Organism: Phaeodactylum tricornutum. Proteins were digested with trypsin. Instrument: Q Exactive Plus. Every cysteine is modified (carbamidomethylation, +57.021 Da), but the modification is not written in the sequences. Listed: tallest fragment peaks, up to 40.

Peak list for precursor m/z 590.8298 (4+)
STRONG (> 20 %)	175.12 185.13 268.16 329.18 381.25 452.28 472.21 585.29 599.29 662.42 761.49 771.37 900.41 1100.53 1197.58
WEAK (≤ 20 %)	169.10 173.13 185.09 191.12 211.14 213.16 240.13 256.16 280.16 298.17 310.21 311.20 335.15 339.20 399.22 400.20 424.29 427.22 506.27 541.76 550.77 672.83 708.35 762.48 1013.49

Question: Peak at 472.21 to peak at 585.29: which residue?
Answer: The gap equals 113.08 and corresponds to leucine or isoleucine (L/I), which has a residue mass of 113.08.

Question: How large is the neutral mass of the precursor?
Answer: 2359.290 Da, calculated as (m/z − 1.00728) × 4.

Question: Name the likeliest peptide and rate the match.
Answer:
1. APAVLPLVLAAFPSIEWIHCR (firm)

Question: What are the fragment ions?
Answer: y1 (175.12), y2 (335.15), y3 (472.21), y4 (585.29), y5 (771.37), y6 (900.41), y7 (1013.49), y8 (1100.53), y8++ (550.77), y9 (1197.58), y9++ (599.29), y10++ (672.83), y11++ (708.35), b2 (169.10), b3 (240.13), b4 (339.20), b5 (452.28), b7 (662.42), b8 (761.49), y8-H2O++ (541.76), a4 (311.20), a5 (424.29), int(PS) (185.09), int(LA) (185.13), int(LP) (211.14), int(VL) (213.16), int(LAA) (256.16), int(PAV) (268.16), int(PSI-H2O) (280.16), int(PSI) (298.17), int(VLP) (310.21), int(PAVL) (381.25), int(PSIE) (427.22)